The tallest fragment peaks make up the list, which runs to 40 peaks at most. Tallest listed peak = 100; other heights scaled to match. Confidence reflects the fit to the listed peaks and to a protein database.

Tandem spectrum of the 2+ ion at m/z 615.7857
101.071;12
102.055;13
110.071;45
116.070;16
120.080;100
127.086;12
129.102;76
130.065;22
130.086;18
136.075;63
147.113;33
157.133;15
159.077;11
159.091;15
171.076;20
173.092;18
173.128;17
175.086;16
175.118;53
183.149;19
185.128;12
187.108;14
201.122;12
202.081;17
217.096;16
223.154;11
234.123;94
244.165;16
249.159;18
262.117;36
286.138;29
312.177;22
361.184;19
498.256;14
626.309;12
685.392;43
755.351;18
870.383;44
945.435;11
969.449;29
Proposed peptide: NFVDEQWHR (0.99)
Molecular formula: C55H75N17O16 | Share of listed intensity explained: 49% | Stretches of unproven order: N1-F2
Peak labels: 101.071 Imm-Q | 102.055 Imm-E | 110.071 Imm-H | 120.080 Imm-F | 159.091 Imm-W | 175.118 y1 | 234.123 a2 | 262.117 b2 | 312.177 y2 | 361.184 b3 | 498.256 y3 | 626.309 y4 | 755.351 y5 | 870.383 y6 | 969.449 y7

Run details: Enzyme used for proteolysis: trypsin. Run on Q Exactive, fragmented with HCD.